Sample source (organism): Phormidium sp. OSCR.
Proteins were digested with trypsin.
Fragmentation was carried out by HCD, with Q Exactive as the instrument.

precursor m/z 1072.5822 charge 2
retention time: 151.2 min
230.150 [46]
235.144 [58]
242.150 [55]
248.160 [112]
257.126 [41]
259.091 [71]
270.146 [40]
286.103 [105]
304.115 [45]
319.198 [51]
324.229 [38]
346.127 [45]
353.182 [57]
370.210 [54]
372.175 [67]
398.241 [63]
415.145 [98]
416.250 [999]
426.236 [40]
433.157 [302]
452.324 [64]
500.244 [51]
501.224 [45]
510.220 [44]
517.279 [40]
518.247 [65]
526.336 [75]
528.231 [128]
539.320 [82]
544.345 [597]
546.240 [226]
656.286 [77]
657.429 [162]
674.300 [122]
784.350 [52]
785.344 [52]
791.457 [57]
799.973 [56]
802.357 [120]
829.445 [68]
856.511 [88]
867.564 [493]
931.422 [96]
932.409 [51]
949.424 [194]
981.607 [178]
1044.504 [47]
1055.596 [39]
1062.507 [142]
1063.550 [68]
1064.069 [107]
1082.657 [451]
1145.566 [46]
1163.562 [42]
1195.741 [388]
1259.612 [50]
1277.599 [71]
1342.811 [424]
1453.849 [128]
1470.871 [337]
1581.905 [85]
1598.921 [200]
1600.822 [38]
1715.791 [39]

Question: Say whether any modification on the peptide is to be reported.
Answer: Negative.

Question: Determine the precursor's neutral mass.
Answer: Computed: 2143.150 Da. Method: (m/z − 1.00728) × 2.

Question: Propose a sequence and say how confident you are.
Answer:
  SSEELQQFITNPIIKPATK (99%)

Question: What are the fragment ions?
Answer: 416.250 y4, 544.345 y5, 867.564 y8, 1082.657 y10, 1342.811 y12, 1195.741 y11, 1470.871 y13, 433.157 b4, 546.240 b5, 1598.921 y14, 949.424 b8, 981.607 y9, 657.429 y6, 1062.507 b9, 528.231 b5-H2O, 1453.849 y13-NH3, 674.300 b6, 802.357 b7, 248.160 y2, 1064.069 parent-NH3 2+, 286.103 b3-H2O, 415.145 b4-H2O, 931.422 b8-H2O, 856.511 y15 2+, 1581.905 y14-NH3, 656.286 b6-H2O, 526.336 y5-H2O, 1277.599 b11, 259.091 internal EE, 372.175 internal EEL, 518.247 a5, 452.324 internal PIIK, 398.241 y4-H2O, 791.457 y14-NH3 2+, 799.973 y14 2+, 242.150 internal LQ, 370.210 internal LQQ, 784.350 b7-H2O, 932.409 b8-NH3, 319.198 y3, 1044.504 b9-H2O, 230.150 y2-H2O, 304.115 b3, 346.127 internal SEE, 1163.562 b10, 257.126 internal QQ, 517.279 internal LQQF, 426.236 internal ITNP, 270.146 internal PAT, 1600.822 b14, 324.229 internal PII

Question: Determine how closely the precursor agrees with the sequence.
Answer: The calculated value is m/z 1072.5835, and the resulting error is -1.2 ppm.